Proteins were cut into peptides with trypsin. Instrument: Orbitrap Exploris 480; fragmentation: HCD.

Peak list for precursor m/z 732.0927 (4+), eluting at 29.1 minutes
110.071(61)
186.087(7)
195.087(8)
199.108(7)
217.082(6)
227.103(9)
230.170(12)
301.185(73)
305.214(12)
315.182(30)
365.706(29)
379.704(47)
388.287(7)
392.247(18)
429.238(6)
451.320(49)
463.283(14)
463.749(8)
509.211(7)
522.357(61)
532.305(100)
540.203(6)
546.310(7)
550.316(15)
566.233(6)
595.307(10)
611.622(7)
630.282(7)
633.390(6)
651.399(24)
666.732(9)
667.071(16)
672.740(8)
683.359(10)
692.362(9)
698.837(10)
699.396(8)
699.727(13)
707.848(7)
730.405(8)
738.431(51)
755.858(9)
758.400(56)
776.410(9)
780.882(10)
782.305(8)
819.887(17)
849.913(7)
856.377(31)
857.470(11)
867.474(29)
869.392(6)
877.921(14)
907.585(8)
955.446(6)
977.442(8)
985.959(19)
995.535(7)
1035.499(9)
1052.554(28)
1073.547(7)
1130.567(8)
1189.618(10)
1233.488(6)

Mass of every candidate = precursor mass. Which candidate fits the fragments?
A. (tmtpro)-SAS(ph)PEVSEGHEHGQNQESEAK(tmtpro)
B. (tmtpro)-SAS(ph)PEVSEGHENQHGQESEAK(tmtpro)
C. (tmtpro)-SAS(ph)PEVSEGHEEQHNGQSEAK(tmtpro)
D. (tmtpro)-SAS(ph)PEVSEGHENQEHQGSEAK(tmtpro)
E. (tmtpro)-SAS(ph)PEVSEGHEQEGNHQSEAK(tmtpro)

Best fit: B

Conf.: very high, 99%
Peaks accounted for: y1 = 451.320; y2 = 522.357; y3 = 651.399; y4 = 738.431; y5 = 867.474; y6 = 995.535; y7 = 1052.554; y8 = 1189.618; y8²⁺ = 595.307; y11²⁺ = 780.882; y13²⁺ = 877.921; y15²⁺ = 985.959; y16²⁺ = 1035.499; b1 = 392.247; b2 = 463.283; b3 = 630.282; b5 = 856.377; b6 = 955.446; y3-H2O = 633.390; y10-NH3²⁺ = 707.848; y15-NH3²⁺ = 977.442; b3-H3PO4 = 532.305; b5-H3PO4 = 758.400; b6-H3PO4 = 857.470; b8-H3PO4 = 1073.547; b9-H3PO4 = 1130.567; b11-H3PO4²⁺ = 698.837; b12-H3PO4²⁺ = 755.858; b13-H3PO4²⁺ = 819.887; internal GQ = 186.087; internal GH = 195.087; internal PE-CO = 199.108; internal SE = 217.082; internal PE = 227.103; internal HENQ = 509.211; H immonium = 110.071; cleaved tag = 305.214